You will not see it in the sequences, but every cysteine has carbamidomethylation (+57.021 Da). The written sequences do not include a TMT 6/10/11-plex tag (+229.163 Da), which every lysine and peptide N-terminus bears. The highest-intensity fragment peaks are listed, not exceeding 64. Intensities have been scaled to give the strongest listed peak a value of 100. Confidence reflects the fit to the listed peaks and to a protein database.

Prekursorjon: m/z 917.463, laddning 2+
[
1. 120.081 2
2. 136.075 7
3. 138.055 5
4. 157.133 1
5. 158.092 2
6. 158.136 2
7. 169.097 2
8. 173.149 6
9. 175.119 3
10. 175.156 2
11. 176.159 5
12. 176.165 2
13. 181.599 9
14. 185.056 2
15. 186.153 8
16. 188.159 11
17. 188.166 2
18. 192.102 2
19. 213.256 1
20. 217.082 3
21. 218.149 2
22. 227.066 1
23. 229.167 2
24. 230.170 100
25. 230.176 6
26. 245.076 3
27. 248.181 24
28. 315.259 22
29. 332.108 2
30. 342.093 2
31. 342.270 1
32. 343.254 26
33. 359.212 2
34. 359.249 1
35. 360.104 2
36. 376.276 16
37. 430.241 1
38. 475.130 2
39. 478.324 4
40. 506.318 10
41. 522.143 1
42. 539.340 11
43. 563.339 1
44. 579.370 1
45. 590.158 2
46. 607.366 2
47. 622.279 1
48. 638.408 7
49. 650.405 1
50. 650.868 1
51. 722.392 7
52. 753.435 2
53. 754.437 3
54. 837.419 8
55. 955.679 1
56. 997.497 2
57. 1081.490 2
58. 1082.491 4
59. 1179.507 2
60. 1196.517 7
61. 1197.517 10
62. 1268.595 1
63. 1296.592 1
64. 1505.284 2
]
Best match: LYTDDEDDVYK
Confidence: 0.99
Molecular formula: C76[13C]8H126N14[15N]2O29; Theoretical neutral mass: 1832.9086 Da; Explained intensity: 65%; Backbone bonds with an ion: 9 of 10
Ions assigned: immonium Y at 136.075, intact tag at 230.170, a1 at 315.259, int TDD at 332.108, int DDE-18 at 342.093, b1 at 343.254, y1-17 at 359.249, int DDE at 360.104, y1 at 376.276, int DDED at 475.130, a2 at 478.324, b2 at 506.318, y2 at 539.340, a3 at 579.370, b3 at 607.366, y3 at 638.408, b4 at 722.392, y4 at 753.435, b5 at 837.419, y6 at 997.497, b7 at 1081.490, b8 at 1196.517, b8 13C at 1197.517

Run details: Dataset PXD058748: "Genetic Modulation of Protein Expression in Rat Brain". Taxonomy: Rattus norvegicus. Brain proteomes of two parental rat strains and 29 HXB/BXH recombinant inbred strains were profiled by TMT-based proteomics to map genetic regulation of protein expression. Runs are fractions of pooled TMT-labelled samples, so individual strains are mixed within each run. Sample conditions: material: whole brain. Enzyme used for proteolysis: trypsin. The mass spectrometer used was Orbitrap Fusion, with HCD as the fragmentation method.